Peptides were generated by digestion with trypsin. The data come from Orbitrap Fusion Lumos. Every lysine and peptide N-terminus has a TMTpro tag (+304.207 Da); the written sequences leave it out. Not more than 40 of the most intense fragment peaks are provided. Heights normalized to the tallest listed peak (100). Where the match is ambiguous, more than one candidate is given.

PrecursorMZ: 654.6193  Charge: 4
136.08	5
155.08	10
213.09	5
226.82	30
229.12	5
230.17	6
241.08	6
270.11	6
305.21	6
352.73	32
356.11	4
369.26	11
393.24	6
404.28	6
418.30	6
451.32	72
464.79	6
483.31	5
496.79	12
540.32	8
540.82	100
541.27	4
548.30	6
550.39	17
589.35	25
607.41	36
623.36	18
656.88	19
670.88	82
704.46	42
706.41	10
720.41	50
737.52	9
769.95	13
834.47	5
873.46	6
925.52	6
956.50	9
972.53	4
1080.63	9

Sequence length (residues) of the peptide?
The peptide has 15 residues.

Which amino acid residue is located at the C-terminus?
K, that is, lysine.

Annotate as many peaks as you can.
y1 +K (451.32); y2 +V (550.39); y3 +G (607.41); y4 +P (704.46); y4 2+ (352.73); b1 +K (737.52); b1 2+ (369.26); b3 2+ +PM (483.31); b4 +D (1080.63); b4 2+ (540.82); b5 2+ +P (589.35); b6 2+ +Y (670.88); b7 2+ +V (720.41); b8 2+ +V (769.95); b9 2+ +E (834.47); b11 2+ +ED (956.50); int. PG (155.08); int. DP (213.09); int. VE (229.12); int. DPG (270.11); imm. Y (136.08); whole tag (305.21)

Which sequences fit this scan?
KPMDPYVVEEDPGVK, 99%

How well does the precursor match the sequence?
Calculated m/z: 654.6197; error: -0.7 ppm.